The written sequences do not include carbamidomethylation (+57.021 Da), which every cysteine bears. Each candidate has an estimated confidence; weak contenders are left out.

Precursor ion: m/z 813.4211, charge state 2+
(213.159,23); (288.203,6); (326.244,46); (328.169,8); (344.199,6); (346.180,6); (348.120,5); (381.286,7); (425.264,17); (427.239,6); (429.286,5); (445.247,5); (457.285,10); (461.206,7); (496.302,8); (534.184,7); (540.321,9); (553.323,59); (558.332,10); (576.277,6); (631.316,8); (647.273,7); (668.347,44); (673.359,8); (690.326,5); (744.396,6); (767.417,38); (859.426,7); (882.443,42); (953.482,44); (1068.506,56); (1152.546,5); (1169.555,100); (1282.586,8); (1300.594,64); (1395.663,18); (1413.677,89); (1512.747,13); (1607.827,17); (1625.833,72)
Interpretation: IVLMTDADVDGAHIR (0.99)
Modifications: none
Chemical formula: C69H116N20O23S
Theoretical neutral mass: 1624.8243 Da
Mass error: +2.1 ppm
Matched intensity: 93%
Cleavages seen: 13 of 14
From protein: DNA gyrase subunit B (gyrB, B8GXQ0)
Protein's organism: Caulobacter vibrioides
Precursor neutral mass: 1624.828 Da
Assigned peaks:
288.20,y2
425.26,y3
496.30,y4
553.32,y5
668.35,y6
767.42,y7
882.44,y8
953.48,y9
1068.51,y10
1169.56,y11
1300.59,y12
1413.68,y13
1512.75,y14
213.16,b2
326.24,b3
457.29,b4
558.33,b5
673.36,b6
744.40,b7
859.43,b8
576.28,y11-H2O++
1282.59,y12-H2O
1395.66,y13-H2O
540.32,b5-H2O
429.29,a4
1625.83,parent
328.17,int. LMT-H2O
344.20,int. VLM
346.18,int. LMT
348.12,int. MTD
445.25,int. VLMT
461.21,int. LMTD

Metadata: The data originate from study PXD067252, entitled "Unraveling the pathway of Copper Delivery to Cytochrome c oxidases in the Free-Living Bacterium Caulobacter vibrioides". The sample material stems from Caulobacter vibrioides NA1000. Sample details: strain: NA1000; material: whole cells. Digested with trypsin. The instrument used was timsTOF Pro.